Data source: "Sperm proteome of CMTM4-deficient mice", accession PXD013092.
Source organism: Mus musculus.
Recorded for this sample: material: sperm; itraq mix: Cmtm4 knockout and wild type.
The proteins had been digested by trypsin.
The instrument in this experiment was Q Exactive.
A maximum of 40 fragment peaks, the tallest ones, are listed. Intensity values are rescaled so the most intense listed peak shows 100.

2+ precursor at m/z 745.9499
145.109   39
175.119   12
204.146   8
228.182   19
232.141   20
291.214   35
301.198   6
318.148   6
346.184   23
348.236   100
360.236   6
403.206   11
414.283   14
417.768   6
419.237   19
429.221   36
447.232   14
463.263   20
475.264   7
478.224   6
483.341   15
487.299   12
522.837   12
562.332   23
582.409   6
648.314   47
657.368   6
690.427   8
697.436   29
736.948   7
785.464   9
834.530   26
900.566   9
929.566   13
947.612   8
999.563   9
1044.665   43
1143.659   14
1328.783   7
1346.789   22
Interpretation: [iTRAQ4plex]-SNTPIK[iTRAQ4plex]VDGK[iTRAQ4plex] - 99%
Modified residues: an iTRAQ 4-plex tag on the N-terminus, an iTRAQ 4-plex tag on K6 and an iTRAQ 4-plex tag on K10; Molecular formula: C57[13C]9H115N16[15N]3O19; Theoretical neutral mass: 1489.8830 Da; Precursor error: +1.5 ppm; Matched intensity: 73%; Cleavages seen: 9 of 9; Order not shown by the fragments: none
Assigned peaks:
- y2, 348.236
- y7, 1044.665
- cleaved tag, 145.109
- b3-H2O, 429.221
- y1, 291.214
- PIK[iTRAQ4plex]VD internal, 697.436
- y5, 834.530
- y4, 562.332
- b2, 346.184
- b1, 232.141
- y3, 463.263
- a3, 419.237
- PIK[iTRAQ4plex] internal, 483.341
- b8, 1143.659
- b3, 447.232
- b6, 929.566
- y7^2+, 522.837
- K[iTRAQ4plex]VD internal, 487.299
- a1, 204.146
- y6, 947.612
- precursor-H2O^2+, 736.948
- b5, 657.368
- PIK[iTRAQ4plex]V internal, 582.409
- y5^2+, 417.768